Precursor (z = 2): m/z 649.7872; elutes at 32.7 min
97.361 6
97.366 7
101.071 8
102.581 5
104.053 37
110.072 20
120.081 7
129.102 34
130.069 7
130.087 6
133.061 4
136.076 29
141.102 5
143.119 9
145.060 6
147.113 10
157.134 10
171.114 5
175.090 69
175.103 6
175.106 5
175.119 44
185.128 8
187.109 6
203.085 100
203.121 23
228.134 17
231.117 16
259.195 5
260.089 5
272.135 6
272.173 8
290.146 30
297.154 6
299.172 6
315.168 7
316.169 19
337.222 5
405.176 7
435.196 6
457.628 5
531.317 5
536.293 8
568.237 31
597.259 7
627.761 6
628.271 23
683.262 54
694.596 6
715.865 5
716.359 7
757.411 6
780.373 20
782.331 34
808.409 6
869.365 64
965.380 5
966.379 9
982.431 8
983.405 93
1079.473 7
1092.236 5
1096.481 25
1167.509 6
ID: MAINSVDYDDR [99%]
Molecular formula: C53H83N15O21S | Monoisotopic mass: 1297.5609 Da | Explained intensity: 67% | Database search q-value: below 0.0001 | Protein match: Glucose-methanol-choline oxidoreductase (Pden_4710, A1BB77) | Location: 184-194 | Taxon: Paracoccus denitrificans | Neutral mass: 1297.560 Da | Order not shown by the fragments: M1-A2
Ion assignments:
203.085: b2
983.405: y8
175.090: a2
869.365: y7
683.262: y5
175.119: y1
104.053: Imm-M
782.331: y6
568.237: y4
290.146: y2
136.076: Imm-Y
1096.481: y9
316.169: b3
228.134: int IN
157.134: int AI-CO
966.379: y8-NH3
185.128: int AI
1079.473: y9-NH3
315.168: int INS
405.176: y3
299.172: int AIN
187.109: int SV
272.135: y2-H2O
297.154: int INS-H2O

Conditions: The material is from Paracoccus denitrificans SD1. The sample: material: cells. Cleaved with trypsin. How were the spectra acquired? On Orbitrap Exploris 480, using HCD.